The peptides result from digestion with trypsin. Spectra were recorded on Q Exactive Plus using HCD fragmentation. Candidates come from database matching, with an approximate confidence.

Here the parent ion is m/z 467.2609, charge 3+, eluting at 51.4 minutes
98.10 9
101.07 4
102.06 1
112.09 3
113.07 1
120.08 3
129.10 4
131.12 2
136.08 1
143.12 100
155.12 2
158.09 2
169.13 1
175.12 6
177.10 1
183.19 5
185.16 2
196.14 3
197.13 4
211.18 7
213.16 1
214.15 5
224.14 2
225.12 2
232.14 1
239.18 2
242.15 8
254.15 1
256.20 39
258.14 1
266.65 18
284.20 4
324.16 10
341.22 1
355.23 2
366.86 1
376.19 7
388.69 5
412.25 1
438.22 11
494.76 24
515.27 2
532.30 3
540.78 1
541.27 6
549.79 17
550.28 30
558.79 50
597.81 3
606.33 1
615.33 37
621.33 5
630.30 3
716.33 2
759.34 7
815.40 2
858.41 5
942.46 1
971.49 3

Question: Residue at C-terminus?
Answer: R, arginine.

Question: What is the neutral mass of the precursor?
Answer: It is 1398.761 Da, since (m/z − 1.00728) × 3 gives that value.

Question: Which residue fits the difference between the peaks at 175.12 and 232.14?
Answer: The distance between the peaks is 57.02, which fits the residue mass of glycine (G), 57.02.

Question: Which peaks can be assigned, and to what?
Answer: 101.07 Q immonium; 102.06 E immonium; 112.09 R-NH3 immonium; 143.12 a1; 158.09 y1-NH3; 175.12 y1; 185.16 internal LV-CO; 213.16 internal LV; 214.15 internal LQ-CO; 232.14 y2; 242.15 internal LQ; 256.20 a2; 258.14 y5-NH3++; 266.65 y5++; 284.20 b2; 324.16 y6++; 341.22 internal QLV; 355.23 internal LQL; 376.19 y4; 388.69 y7++; 412.25 b3; 438.22 y8++; 494.76 y9++; 515.27 y5-NH3; 532.30 y5; 549.79 y10-H2O++; 550.28 y10-NH3++; 558.79 y10++; 606.33 y11-H2O++; 615.33 y11++; 630.30 y6-NH3; 759.34 y7-NH3; 858.41 y8-NH3; 971.49 y9-NH3

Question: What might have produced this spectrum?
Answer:
  [Carbamidomethyl]-LLQLVEDRGSGR (0.90)

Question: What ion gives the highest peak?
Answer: The peak at m/z 143.12 comes from a1, that is, the first residue (L), charge 1+, minus CO.

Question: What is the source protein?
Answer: Probable ATP-dependent RNA helicase DDX5 (Ddx5, Q61656), residues 471 to 482.